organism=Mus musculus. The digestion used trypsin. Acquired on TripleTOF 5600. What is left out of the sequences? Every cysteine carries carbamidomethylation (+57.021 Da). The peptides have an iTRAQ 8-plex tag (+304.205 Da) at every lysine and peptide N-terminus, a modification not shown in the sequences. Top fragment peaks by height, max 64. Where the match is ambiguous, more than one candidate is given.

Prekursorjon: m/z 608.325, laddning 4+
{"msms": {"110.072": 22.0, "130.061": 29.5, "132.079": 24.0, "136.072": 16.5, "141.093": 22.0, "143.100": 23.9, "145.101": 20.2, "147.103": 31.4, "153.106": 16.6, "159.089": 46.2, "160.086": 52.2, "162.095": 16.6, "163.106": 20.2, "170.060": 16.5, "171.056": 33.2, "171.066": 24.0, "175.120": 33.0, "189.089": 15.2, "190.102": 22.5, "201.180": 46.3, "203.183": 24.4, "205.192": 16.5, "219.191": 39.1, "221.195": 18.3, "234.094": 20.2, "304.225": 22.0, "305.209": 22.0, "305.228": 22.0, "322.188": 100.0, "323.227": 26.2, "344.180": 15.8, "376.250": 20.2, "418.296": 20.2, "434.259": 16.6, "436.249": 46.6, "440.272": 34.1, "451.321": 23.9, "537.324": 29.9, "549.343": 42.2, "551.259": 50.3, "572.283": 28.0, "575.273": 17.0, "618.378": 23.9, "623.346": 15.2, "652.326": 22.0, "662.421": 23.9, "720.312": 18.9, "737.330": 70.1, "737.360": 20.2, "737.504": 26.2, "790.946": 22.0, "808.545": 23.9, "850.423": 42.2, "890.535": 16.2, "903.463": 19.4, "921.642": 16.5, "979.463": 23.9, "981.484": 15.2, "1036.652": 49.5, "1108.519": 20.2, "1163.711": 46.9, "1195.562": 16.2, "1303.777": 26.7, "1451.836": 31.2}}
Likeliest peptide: KALDQASEEIWNDFR
How sure: very high, 99%
Other contenders: nothing close
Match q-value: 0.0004; Protein: Methionine aminopeptidase 2 (Metap2, O08663); Position in protein: 156-170; Protein's organism: Mus musculus; Stretches of unproven order: Q5-A6, N12-D13
Peak identities: 159.089 imm W, 175.120 y1, 322.188 y2, 551.259 y4, 618.378 b6 2+, 720.312 y5-NH3, 737.330 y5, 737.504 b1, 790.946 b9 2+, 808.545 b2, 850.423 y6, 921.642 b3, 979.463 y7, 1036.652 b4, 1108.519 y8, 1451.836 b8